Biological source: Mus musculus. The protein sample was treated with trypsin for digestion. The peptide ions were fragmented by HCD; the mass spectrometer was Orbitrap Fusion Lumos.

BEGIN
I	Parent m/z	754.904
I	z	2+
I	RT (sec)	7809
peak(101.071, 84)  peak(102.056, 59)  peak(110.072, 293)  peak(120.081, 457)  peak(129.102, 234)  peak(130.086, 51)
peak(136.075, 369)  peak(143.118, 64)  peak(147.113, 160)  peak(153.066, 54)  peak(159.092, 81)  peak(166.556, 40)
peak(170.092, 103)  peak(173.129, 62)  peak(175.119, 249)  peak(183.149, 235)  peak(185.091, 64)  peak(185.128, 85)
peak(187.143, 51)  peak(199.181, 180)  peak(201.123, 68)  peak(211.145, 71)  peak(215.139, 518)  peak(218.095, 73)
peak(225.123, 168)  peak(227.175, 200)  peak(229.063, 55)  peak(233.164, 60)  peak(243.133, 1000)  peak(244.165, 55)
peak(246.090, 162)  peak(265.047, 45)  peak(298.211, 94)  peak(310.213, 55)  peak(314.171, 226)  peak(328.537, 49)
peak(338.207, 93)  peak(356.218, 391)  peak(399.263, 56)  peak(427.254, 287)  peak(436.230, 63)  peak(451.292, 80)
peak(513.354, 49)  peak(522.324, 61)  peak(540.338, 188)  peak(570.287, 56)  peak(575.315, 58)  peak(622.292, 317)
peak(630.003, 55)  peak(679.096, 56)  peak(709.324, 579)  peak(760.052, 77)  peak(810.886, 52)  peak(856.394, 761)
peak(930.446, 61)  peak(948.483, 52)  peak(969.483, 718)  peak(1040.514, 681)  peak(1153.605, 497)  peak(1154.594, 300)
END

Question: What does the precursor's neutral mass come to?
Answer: 1507.793 Da, found by subtracting 1.00728 from the m/z and multiplying the difference by 2.

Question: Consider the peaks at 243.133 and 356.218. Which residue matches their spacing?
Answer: The gap is 113.085, which matches leucine or isoleucine (L/I), residue mass 113.084.

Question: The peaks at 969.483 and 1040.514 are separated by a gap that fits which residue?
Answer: Subtraction gives 71.031, which matches the residue mass of alanine (A) (71.037).

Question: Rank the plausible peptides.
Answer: ELILALFSGENFR - 90%

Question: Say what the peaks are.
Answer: 243.133: b2+, 856.394: y7+, 969.483: y8+, 1040.514: y9+, 709.324: y6+, 215.139: a2+, 1153.605: y10+, 120.081: imm(F), 356.218: b3+, 622.292: y5+, 175.119: y1+, 227.175: internal-LI, 540.338: b5+, 199.181: internal-LI-CO, 225.123: b2-H2O+, 298.211: internal-ILA, 338.207: b3-H2O+, 185.128: internal-LA, 451.292: b4-H2O+, 436.230: y3+, 522.324: b5-H2O+, 102.056: a1+